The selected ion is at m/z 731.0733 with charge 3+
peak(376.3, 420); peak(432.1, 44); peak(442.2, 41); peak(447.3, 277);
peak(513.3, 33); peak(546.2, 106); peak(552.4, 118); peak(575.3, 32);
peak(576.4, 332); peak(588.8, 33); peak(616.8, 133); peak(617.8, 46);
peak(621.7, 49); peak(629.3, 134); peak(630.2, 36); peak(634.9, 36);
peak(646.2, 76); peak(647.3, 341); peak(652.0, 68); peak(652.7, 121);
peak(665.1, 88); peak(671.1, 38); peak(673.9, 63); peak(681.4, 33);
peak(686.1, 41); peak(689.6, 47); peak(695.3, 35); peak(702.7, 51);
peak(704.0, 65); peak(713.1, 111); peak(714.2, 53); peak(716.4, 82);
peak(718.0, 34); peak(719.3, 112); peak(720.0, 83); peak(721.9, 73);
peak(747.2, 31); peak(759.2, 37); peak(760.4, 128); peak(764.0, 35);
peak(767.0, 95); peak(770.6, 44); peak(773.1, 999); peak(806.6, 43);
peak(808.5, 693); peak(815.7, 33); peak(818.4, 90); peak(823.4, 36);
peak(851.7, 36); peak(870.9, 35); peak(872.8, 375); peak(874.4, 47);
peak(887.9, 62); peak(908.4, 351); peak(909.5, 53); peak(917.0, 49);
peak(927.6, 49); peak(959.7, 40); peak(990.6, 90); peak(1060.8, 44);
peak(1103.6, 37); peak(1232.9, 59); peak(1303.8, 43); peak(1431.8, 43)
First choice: [+229.1629]-AFADLAGDLQ[+0.9840]AQLAEAK[+229.1629]
Conf.: 0.99
Next best: none
Mods: a TMT 6/10/11-plex tag on the N-terminus, deamidation on Q10 and a TMT 6/10/11-plex tag on K17
Molecular formula: C92[13C]8H161N21[15N]2O31
Theoretical neutral mass: 2190.1938 Da
Precursor mass error: +1.9 ppm
Matched intensity: 68%
Bond coverage: 10 of 16
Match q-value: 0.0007
Organism: Paratrimastix pyriformis
Neutral mass: 2190.198 Da
Residues whose order the peaks leave open: A1-A6, G7-D8
Marked peaks:
* 376.3 = y1
* 447.3 = y2
* 552.4 = b9^2+
* 576.4 = y3
* 616.8 = b10^2+
* 629.3 = y4-H2O
* 630.2 = y4-H2O iso1
* 647.3 = y4
* 652.7 = b11^2+
* 716.4 = b12^2+
* 760.4 = y5
* 764.0 = b13-H2O^2+
* 773.1 = b13^2+
* 808.5 = b14^2+
* 818.4 = b6
* 872.8 = b15^2+ or y15^2+
* 908.4 = b16^2+
* 959.7 = y7
* 990.6 = b8
* 1103.6 = b9
* 1431.8 = b12

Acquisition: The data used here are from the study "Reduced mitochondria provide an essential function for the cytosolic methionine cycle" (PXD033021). This one is from Paratrimastix pyriformis. Experimental condition: material: cells; tmt channels: differential centrifugation subcellular fractions (LOPIT). Peptides were produced with trypsin as the protease. Tandem mass spectra were obtained on Orbitrap Fusion by means of CID fragmentation. Fragment tolerance: 0.5 m/z.